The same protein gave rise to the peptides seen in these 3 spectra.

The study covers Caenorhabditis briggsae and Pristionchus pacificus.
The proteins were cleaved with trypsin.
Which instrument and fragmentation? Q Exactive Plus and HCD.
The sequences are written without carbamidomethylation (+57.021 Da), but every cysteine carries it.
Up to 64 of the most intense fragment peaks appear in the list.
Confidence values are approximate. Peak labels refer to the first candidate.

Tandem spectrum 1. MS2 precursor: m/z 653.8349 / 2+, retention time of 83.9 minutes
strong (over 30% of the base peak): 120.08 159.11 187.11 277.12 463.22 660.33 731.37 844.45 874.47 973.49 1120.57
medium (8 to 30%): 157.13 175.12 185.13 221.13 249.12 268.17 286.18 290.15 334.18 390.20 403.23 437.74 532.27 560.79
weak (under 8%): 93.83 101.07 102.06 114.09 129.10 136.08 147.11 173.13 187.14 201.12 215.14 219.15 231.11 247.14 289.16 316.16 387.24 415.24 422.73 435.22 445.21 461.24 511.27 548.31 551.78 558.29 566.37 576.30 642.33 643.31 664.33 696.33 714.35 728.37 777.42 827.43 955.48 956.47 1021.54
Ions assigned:
mz,ion
175.12,y1+ +R
290.15,y2+ +D
403.23,y3+ +L
532.27,y4+ +E
660.33,y5+ +Q
731.37,y6+ +A
844.45,y7+ +I
422.73,y7++
973.49,y8+ +E
1120.57,y9+ +F
560.79,y9++
187.11,b2+ +SV
334.18,b3+ +F
463.22,b4+ +E
576.30,b5+ +I
642.33,y5-H2O+
643.31,y5-NH3+
714.35,y6-NH3+
827.43,y7-NH3+
955.48,y8-H2O+
956.47,y8-NH3+
551.78,y9-H2O++
316.16,b3-H2O+
445.21,b4-H2O+
558.29,b5-H2O+
159.11,a2+
435.22,a4+
548.31,a5+
219.15,internal VF-CO
247.14,internal VF
249.12,internal FE-CO
277.12,internal FE
390.20,internal FEI
461.24,internal FEIA
101.07,immonium Q
102.06,immonium E
120.08,immonium F
Match: SVFEIAQELDR [high, 99%]
Probably co-isolated: AITFPLTGEMVK [z=2] - y1+ 147.11, b2+ 185.13, b3+ 286.18, y6+ 664.33, y7+ 777.42, y8+ 874.47, y9+ 1021.54

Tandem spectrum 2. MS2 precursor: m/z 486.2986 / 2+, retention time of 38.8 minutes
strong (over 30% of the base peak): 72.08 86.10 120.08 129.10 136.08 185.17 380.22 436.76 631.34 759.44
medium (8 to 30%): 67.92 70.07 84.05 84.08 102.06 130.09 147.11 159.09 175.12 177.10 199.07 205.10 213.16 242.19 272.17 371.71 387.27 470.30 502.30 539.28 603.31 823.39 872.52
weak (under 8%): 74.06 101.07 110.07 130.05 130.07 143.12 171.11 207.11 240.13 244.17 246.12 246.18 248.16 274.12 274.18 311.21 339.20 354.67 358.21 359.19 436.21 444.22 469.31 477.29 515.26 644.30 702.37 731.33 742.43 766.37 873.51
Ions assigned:
mz,ion
175.12,y1+ +R
387.27,y3+ +VL
502.30,y4+ +D
631.34,y5+ +E
759.44,y6+ +K
380.22,y6++
872.52,y7+ +L
436.76,y7++
213.16,b2+ +VL
470.30,b4+ +KE
371.71,y6-NH3++
185.17,a2+
477.29,precursor-H2O++
242.19,internal LK
72.08,immonium V
84.05,immonium E-H2O
84.08,immonium K-NH3
86.10,immonium L/I
102.06,immonium E
Match: VLKEDVLR [high, 99%]

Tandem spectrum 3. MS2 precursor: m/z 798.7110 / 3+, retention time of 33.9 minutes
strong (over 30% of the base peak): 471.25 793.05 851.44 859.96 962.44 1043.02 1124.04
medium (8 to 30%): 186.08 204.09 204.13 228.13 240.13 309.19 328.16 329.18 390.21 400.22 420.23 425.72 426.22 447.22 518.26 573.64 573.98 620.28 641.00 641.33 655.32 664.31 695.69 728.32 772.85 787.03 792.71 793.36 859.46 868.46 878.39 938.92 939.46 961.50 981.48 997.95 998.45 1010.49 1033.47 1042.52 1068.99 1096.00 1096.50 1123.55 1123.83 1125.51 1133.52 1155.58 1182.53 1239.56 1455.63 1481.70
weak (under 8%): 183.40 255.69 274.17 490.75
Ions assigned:
mz,ion
204.13,y2+ +GK
447.22,y5+ +AGD
518.26,y6+ +A
655.32,y7+ +H
328.16,y7++
851.44,y9+ +PV
426.22,y9++
490.75,y10++ +E
1182.53,y12+ +SD
1239.56,y13+ +G
620.28,y13++
1455.63,y15+ +SE
728.32,y15++
878.39,y19++
962.44,y21++ +PA
997.95,y22++ +A
1033.47,y23++ +A
1068.99,y24++ +A
1133.52,y25++ +E
329.18,b3+ +KEA
400.22,b4+ +A
471.25,b5+ +A
868.46,b10+
1155.58,b13+ +ASE
938.92,b20++
1096.00,b24++
240.13,b2-H2O+
390.21,b9-H2O++
425.72,b10-H2O++
792.71,precursor-H2O+++
998.45,y22++ isotope
1096.50,b24++ isotope
Match: KEAAAPAASAASEGSDEPVHAAGDGK [high, 99%]

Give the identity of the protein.
DNA repair endonuclease XPF (WBGene00107973, A0A2A6CYY8, Pristionchus pacificus).

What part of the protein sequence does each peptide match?
KEAAAPAASAASEGSDEPVHAAGDGK (1041-1066), VLKEDVLR (1096-1103), SVFEIAQELDR (1257-1267).

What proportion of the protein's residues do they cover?
In residues: 45 of 1373, or 3%.